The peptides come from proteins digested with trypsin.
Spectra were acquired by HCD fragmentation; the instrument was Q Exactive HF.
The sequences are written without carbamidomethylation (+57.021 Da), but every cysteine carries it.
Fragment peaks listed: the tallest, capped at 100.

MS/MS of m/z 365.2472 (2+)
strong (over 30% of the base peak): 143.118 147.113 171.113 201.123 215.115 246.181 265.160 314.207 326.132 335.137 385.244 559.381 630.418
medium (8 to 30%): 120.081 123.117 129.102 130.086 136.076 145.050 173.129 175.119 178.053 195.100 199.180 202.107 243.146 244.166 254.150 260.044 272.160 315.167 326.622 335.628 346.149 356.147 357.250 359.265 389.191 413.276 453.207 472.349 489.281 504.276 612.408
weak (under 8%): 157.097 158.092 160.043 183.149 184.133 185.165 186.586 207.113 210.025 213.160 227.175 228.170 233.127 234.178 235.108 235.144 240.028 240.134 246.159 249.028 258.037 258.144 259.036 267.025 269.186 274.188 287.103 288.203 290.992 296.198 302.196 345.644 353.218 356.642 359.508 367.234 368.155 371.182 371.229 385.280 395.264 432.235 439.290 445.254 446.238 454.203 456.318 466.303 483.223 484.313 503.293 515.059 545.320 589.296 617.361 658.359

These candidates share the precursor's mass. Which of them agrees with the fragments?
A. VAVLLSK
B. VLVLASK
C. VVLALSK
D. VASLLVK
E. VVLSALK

It is D, VASLLVK. Ion types: b and y; matched: 4 for A, 3 for B, 2 for C, 10 for D and 2 for E.

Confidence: 99%
Ions assigned: [(129.10, "y1-H2O"), (130.09, "y1-NH3"), (143.12, "a2"), (147.11, "y1"), (171.11, "b2"), (228.17, "y2-H2O"), (240.13, "b3-H2O"), (246.18, "y2"), (254.15, "int(ASL-H2O)"), (258.14, "b3"), (272.16, "int(ASL)"), (296.20, "int(SLL-H2O)"), (314.21, "int(SLL)"), (353.22, "b4-H2O"), (359.27, "y3"), (371.23, "b4"), (385.24, "int(ASLL)"), (413.28, "int(SLLV)"), (456.32, "a5"), (466.30, "b5-H2O"), (472.35, "y4"), (484.31, "b5"), (559.38, "y5"), (612.41, "y6-H2O"), (630.42, "y6")]